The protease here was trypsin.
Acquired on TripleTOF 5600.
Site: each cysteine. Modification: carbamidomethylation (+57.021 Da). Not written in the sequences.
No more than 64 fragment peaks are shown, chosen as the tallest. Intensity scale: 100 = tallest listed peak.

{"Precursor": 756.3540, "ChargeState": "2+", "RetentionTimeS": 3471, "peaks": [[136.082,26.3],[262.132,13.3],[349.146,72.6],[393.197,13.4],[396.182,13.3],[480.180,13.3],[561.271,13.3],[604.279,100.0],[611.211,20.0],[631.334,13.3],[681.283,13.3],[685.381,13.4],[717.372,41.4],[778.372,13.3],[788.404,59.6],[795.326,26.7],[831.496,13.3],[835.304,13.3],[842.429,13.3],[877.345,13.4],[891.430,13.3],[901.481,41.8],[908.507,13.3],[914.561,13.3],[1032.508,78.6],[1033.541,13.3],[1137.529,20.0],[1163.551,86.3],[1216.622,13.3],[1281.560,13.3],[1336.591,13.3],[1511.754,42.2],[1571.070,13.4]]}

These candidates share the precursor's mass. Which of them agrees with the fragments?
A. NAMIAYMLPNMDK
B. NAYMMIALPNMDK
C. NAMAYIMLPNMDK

B. The b and y ions that match come to 2 for A, 7 for B and 2 for C.

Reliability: 99%
Labelled peaks:
| m/z | ion |
|---|---|
| 349.146 | b3 |
| 604.279 | y5 |
| 717.372 | y6 |
| 788.404 | y7 |
| 901.481 | y8 |
| 1032.508 | y9 |
| 1163.551 | y10 |